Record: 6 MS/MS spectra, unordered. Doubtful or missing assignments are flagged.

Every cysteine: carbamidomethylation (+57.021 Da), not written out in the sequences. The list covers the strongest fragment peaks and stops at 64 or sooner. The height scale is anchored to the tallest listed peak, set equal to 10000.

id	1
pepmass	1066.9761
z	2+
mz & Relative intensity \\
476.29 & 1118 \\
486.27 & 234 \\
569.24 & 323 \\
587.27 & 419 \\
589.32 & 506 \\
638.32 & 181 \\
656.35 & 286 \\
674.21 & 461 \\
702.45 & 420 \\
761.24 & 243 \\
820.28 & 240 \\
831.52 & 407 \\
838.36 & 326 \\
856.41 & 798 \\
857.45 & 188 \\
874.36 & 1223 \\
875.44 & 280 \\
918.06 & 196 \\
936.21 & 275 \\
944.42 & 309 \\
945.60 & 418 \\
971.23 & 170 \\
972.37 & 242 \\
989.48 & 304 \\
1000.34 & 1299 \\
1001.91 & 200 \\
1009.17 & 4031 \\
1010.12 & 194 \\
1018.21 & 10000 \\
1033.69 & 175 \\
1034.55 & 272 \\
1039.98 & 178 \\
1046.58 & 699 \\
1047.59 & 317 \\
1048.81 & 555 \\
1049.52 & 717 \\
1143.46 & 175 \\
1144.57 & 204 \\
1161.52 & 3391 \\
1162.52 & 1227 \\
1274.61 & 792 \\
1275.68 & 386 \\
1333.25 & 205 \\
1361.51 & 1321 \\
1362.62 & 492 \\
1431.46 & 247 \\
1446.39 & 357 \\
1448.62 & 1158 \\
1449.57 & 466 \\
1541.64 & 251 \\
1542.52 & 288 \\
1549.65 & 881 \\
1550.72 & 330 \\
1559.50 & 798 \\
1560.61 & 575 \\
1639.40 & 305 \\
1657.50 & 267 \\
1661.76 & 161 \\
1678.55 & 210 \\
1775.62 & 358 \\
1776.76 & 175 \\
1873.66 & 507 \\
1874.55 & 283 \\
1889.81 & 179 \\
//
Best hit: AS(ph)SEETSSIDTNELITDLK
Probability correct: 0.60
Lower-ranked matches: ASS(ph)EETSSIDTNELITDLK (0.40)
Peak identities (first sequence): y4+ at 476.29; y5+ at 589.32; y6+ at 702.45; y7+ at 831.52; y8+ at 945.60; y9+ at 1046.58; y10+ at 1161.52; y11+ at 1274.61; y12+ at 1361.51; y13+ at 1448.62; y14+ at 1549.65; b9+ at 972.37; b13+ at 1431.46; b15+ at 1657.50; b17+ at 1873.66; y10-H2O+ at 1143.46; y10-NH3+ at 1144.57; y15-NH3+ at 1661.76; b5-H3PO4+ at 486.27; b6-H3PO4+ at 587.27; b7-H3PO4+ at 674.21; b8-H3PO4+ at 761.24; b9-H3PO4+ at 874.36; b10-H3PO4+ at 989.48; b14-H3PO4+ at 1446.39; b15-H3PO4+ at 1559.50; b17-H3PO4+ at 1775.62; precursor-H3PO4++ at 1018.21; b9-H3PO4+ isotope at 875.44; y9+ isotope at 1047.59; y10+ isotope at 1162.52; y11+ isotope at 1275.68; y12+ isotope at 1362.62; y13+ isotope at 1449.57; y14+ isotope at 1550.72; b15-H3PO4+ isotope at 1560.61; b17-H3PO4+ isotope at 1776.76; b17+ isotope at 1874.55

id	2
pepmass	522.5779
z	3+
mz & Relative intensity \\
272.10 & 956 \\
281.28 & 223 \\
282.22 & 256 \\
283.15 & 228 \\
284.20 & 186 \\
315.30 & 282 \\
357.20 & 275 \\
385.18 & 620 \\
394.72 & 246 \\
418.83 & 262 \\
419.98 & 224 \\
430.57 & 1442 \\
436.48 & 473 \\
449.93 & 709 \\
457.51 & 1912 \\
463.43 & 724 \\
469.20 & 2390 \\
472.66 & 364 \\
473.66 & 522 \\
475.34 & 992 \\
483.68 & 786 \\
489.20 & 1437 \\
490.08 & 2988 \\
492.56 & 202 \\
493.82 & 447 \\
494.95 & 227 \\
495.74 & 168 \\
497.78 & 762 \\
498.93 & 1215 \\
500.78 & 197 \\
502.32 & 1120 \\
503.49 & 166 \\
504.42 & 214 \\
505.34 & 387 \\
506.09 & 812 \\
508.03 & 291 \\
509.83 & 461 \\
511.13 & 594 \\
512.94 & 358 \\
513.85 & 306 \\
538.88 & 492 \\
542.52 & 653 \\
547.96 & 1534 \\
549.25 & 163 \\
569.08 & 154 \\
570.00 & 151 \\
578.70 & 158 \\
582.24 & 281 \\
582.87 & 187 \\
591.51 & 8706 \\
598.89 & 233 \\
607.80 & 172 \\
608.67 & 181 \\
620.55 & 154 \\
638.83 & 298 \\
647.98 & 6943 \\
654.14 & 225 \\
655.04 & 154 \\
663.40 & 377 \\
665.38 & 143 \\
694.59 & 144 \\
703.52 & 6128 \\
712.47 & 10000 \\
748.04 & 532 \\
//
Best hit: AAEIST(ph)PERTDAPK
Probability correct: 0.95
Peak identities: y3+ at 315.30; y8++ at 457.51; y9++ at 547.96; y10++ at 591.51; y11++ at 647.98; y12++ at 712.47; y12+++ at 475.34; b3+ at 272.10; b4+ at 385.18; y12-H2O++ at 703.52; b9-H3PO4++ at 469.20; y9-H3PO4++ or y13+++ at 498.93; precursor-H3PO4+++ at 490.08

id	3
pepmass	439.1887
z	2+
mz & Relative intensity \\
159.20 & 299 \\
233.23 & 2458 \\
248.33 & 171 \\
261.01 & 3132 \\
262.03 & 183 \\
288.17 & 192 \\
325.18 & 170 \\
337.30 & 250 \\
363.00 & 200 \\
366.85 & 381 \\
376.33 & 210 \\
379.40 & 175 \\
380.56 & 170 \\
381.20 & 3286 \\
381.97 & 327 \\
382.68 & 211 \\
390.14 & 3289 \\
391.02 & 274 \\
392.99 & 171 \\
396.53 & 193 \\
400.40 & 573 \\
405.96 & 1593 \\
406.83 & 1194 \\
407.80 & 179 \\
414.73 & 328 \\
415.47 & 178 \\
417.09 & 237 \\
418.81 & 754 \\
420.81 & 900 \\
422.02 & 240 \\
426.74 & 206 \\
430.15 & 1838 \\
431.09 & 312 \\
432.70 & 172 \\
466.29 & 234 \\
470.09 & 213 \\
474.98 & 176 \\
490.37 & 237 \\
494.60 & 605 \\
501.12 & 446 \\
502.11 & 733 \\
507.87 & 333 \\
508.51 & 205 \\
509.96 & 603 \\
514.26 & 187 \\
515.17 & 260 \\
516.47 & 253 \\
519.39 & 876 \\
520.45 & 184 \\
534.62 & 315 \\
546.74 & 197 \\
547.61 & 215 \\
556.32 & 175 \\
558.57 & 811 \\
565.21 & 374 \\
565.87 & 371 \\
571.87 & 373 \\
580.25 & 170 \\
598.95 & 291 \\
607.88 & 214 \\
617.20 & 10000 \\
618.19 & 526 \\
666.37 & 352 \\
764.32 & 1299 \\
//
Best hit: LFDSS(ph)TK
Probability correct: 0.70
Lower-ranked matches: LFDS(ph)STK (0.15); LFDSST(ph)K (0.10)
Peak identities (first sequence): y4+ at 502.11; y5+ at 617.20; y6+ at 764.32; b2+ at 261.01; b3+ at 376.33; y5-H3PO4+ at 519.39; y6-H3PO4+ at 666.37; a2+ at 233.23; precursor-H3PO4++ at 390.14; precursor-H2O++ at 430.15; y5-H3PO4+ isotope at 520.45; y5+ isotope at 618.19

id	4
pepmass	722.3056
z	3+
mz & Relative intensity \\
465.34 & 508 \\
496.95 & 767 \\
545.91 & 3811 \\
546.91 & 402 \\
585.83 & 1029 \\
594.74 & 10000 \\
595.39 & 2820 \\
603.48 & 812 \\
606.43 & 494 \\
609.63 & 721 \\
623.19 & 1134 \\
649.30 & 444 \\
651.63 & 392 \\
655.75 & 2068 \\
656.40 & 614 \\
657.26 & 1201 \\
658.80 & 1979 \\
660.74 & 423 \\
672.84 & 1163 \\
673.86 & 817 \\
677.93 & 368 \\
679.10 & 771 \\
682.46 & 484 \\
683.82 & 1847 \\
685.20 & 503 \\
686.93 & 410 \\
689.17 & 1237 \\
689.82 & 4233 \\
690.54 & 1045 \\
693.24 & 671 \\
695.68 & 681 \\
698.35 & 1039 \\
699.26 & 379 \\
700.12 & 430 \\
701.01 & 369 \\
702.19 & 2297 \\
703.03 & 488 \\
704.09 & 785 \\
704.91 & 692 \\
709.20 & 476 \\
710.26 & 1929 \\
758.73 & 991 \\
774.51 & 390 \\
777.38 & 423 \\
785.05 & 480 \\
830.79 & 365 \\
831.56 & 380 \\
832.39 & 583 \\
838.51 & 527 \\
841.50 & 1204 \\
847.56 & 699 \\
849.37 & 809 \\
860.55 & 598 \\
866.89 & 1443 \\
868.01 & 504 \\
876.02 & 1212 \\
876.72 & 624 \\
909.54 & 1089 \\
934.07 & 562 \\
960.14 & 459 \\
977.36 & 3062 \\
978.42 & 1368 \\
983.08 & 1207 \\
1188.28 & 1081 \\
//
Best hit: LSFGDESLKPPPS(ph)PGSM(ox)S(ph)R
Probability correct: 0.50
Lower-ranked matches: LSFGDESLKPPPS(ph)PGS(ph)M(ox)SR (0.40); LSFGDESLKPPPSPGS(ph)M(ox)S(ph)R (0.05)
Peak identities (first sequence): y10+ at 1188.28; y10++ at 594.74; y11++ at 658.80; y13++ at 758.73; y16++ at 909.54; y17++ at 983.08; y17+++ at 655.75; b6+ at 649.30; b8+ at 849.37; y14-H3PO4++ at 774.51; y16-H3PO4++ at 860.55; y17-H3PO4++ at 934.07; y10-H3PO4++ or y9++ at 545.91; b9+ or y18-H3PO4++ at 977.36; precursor-H3PO4+++ at 689.82

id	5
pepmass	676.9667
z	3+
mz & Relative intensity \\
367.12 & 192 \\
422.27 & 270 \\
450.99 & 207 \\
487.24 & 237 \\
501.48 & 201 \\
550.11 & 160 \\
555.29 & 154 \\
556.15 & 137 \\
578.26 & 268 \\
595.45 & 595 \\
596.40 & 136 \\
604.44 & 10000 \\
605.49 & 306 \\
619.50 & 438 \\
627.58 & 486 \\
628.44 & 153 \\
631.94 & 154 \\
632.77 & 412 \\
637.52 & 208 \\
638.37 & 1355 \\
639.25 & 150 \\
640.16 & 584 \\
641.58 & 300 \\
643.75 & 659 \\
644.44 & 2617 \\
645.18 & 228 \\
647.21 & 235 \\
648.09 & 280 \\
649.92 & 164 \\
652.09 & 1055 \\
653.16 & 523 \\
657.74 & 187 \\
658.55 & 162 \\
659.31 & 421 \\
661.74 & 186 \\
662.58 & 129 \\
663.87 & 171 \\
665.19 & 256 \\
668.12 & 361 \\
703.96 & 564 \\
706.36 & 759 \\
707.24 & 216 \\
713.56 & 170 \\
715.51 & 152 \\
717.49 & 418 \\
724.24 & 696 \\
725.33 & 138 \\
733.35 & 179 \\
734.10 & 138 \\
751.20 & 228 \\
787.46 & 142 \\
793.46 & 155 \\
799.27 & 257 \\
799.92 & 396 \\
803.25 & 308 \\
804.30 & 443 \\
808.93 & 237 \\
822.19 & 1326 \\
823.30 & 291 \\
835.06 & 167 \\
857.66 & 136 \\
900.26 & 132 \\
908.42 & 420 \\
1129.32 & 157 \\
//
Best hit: SASS(ph)PIAGAPPLS(ph)PTLSCR
Probability correct: 0.50
Lower-ranked matches: SAS(ph)SPIAGAPPLS(ph)PTLSCR (0.25); S(ph)ASSPIAGAPPLS(ph)PTLSCR (0.20)
Peak identities (first sequence): y3+ at 422.27; y10++ at 604.44; y13++ at 703.96; y15++ at 808.93; b9+ at 822.19; precursor-H3PO4+++ at 644.44; b9+ isotope at 823.30

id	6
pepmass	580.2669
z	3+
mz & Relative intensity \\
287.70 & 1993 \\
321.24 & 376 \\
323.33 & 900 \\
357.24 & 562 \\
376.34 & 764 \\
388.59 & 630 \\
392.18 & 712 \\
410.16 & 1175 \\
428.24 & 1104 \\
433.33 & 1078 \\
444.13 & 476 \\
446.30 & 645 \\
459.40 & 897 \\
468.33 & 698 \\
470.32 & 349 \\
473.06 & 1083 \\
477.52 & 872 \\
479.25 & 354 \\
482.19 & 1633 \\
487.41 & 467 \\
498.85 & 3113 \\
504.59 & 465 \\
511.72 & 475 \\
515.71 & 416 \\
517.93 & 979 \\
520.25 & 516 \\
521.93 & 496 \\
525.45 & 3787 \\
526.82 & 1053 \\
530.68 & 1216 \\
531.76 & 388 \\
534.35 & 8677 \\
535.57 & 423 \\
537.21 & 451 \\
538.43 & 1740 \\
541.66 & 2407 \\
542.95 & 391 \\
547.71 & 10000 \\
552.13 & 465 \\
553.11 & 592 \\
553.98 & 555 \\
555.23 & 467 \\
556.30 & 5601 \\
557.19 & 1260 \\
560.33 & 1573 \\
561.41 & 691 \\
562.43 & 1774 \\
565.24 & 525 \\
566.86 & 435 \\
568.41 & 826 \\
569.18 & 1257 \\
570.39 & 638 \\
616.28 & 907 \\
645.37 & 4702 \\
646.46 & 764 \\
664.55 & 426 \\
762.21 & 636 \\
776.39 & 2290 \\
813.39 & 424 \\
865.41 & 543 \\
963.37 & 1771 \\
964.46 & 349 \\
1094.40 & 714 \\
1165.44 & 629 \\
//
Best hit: S(ph)PTHIPSYMAPTASAK
Probability correct: 0.90
Lower-ranked matches: SPT(ph)HIPSYMAPTASAK (0.05)
Peak identities (first sequence): y4+ at 376.34; y6++ at 287.70; y7+ at 645.37; y7++ at 323.33; y8+ at 776.39; y9++ at 470.32; y11++ at 562.43; b5+ at 616.28; b6++ at 357.24; b8+ at 963.37; b8++ at 482.19; b9+ at 1094.40; b10+ at 1165.44; y5-H2O+ at 459.40; y6-H2O+ at 556.30; b8-H3PO4+ at 865.41; b8-H3PO4++ at 433.33; b9-H3PO4++ at 498.85; b10-H3PO4++ at 534.35; precursor-H3PO4+++ at 547.71; y6-H2O+ isotope at 557.19; y7+ isotope at 646.46; b8+ isotope at 964.46

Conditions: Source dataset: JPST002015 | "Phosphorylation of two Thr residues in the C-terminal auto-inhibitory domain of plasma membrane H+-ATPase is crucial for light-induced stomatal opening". Species: Arabidopsis thaliana. Guard cell protoplasts stopped with TCA; urea lysis, reduction/alkylation, Lys-C/trypsin digestion, phosphopeptide enrichment by HAMMOC (lactic acid-modified titania); nanoLC-MS/MS on C18, LTQ-Orbitrap, DDA top-10. Proteolysis was carried out with trypsin. Acquired on LTQ Orbitrap. Fragments were measured at unit resolution, so match them within 0.5 m/z.